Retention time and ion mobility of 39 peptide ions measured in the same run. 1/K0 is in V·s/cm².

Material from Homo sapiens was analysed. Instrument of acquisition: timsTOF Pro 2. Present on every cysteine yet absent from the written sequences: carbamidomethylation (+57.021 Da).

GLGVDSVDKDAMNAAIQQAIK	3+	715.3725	76.8	1.011
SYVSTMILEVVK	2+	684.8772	87.9	1.031
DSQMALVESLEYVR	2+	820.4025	85.9	1.077
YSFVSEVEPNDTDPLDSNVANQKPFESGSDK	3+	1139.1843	76.7	1.076
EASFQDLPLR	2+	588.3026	63.7	0.916
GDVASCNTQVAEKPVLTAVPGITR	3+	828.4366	66.1	1.112
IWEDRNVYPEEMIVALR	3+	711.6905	83.6	0.893
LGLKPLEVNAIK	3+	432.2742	61.3	0.849
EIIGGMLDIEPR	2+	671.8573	78.6	0.977
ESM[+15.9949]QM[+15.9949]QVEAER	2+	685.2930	27.6	0.942
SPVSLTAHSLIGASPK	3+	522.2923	58.2	0.846
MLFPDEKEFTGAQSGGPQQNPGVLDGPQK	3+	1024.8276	72.6	1.059
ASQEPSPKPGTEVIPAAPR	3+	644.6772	47.1	0.962
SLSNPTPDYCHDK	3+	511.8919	33.4	0.824
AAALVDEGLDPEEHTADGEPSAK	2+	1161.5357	56.7	1.306
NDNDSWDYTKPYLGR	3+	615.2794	60.8	0.932
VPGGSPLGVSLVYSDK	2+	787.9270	72.2	1.053
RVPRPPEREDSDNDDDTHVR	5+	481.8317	21.8	0.824
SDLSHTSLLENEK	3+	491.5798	44.3	0.804
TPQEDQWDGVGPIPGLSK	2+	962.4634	75.6	1.140
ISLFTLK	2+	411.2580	70.9	0.785
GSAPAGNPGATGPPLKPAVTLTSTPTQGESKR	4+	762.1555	55.5	1.080
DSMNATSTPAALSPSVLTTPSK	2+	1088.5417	72.7	1.233
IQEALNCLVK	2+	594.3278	57.3	0.945
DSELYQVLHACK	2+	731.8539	60.6	1.060
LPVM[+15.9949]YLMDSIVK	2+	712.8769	87.6	1.007
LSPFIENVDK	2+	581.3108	60.2	0.916
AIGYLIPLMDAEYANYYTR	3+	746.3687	99.6	0.999
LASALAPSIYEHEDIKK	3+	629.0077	53.4	0.946
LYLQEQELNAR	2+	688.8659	55.6	1.010
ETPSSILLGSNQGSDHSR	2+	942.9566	50.5	1.185
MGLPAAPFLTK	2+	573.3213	77.4	0.901
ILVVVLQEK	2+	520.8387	65.4	0.896
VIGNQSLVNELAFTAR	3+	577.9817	79.2	0.876
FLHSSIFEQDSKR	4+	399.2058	44.7	0.743
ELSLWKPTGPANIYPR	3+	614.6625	72.8	0.938
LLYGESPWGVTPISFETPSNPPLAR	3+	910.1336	96.6	0.983
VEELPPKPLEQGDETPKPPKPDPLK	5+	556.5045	56.4	0.950
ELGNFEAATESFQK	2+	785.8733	65.4	1.057